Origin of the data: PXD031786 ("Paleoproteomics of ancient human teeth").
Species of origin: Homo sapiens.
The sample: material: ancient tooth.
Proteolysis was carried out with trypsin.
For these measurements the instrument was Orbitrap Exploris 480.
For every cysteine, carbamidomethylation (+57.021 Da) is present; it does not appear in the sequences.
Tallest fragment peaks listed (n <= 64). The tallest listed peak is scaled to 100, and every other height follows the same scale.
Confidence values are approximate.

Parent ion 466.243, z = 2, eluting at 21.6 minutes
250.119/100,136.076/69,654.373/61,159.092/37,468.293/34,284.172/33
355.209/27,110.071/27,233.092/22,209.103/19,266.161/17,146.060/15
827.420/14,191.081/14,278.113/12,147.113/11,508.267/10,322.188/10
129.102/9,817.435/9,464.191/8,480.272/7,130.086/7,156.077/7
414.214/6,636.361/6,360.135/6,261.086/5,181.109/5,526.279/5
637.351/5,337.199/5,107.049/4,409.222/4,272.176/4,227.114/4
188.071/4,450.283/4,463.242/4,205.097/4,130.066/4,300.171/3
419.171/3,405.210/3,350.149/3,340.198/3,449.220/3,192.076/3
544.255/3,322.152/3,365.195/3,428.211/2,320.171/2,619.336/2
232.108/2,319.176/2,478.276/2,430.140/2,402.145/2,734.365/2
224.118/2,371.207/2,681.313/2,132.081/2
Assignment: NYWLAHK [0.99]
Theoretical neutral mass: 930.4712 Da; Intensity explained: 76%; Bonds covered: 6 of 6; Protein match: Alpha-lactalbumin (LALBA, P00711); Neutral mass: 930.471 Da; Residues the ladder does not order: none
Peak annotations:
147.113 y_1
284.172 y_2
355.209 y_3
468.293 y_4
654.373 y_5
817.435 y_6
409.222 y_6++
278.113 b_2
464.191 b_3
129.102 y_1-H2O
130.086 y_1-NH3
266.161 y_2-H2O
337.199 y_3-H2O
450.283 y_4-H2O
637.351 y_5-NH3
319.176 y_5-NH3++
261.086 b_2-NH3
250.119 a_2
181.109 internal-AH-CO
209.103 internal-AH
272.176 internal-WL-CO
300.171 internal-WL
322.152 internal-YW-CO
322.188 internal-LAH
350.149 internal-YW
371.207 internal-WLA
508.267 internal-WLAH
110.071 imm H
136.076 imm Y
159.092 imm W